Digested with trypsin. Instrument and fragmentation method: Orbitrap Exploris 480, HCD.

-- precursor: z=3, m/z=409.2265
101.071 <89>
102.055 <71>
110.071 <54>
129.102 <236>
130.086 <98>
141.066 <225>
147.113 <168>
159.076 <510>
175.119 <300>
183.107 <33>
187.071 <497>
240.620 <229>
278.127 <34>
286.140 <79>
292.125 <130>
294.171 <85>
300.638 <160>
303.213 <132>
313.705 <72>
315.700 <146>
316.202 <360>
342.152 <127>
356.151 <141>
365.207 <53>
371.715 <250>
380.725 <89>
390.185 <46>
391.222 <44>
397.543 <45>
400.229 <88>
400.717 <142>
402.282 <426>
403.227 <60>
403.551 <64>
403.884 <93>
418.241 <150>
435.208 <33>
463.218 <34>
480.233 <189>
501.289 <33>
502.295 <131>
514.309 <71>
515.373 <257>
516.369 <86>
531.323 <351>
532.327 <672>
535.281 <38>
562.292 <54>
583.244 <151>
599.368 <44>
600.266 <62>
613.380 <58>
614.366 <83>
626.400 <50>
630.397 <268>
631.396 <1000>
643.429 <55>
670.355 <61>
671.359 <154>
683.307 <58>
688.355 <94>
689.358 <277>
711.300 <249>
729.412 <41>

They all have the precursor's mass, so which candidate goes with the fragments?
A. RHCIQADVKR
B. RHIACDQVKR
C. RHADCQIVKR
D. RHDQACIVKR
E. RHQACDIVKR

Candidate C: RHADCQIVKR.

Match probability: 0.99
Fragment assignments: 101.071 [imm. Q], 110.071 [imm. H], 175.119 [y1], 183.107 [b3^2], 240.620 [b4^2], 292.125 [b5^2], 294.171 [b2], 303.213 [y2], 313.705 [y5-NH3^2], 356.151 [b6^2], 365.207 [b3], 402.282 [y3], 403.227 [parent-H2O^3], 403.551 [parent-NH3^3], 403.884 [parent-NH3^3 M+1], 480.233 [b4], 515.373 [y4], 535.281 [y9^2], 583.244 [b5], 626.400 [y5-NH3], 643.429 [y5], 683.307 [a6], 711.300 [b6], 729.412 [y6-NH3]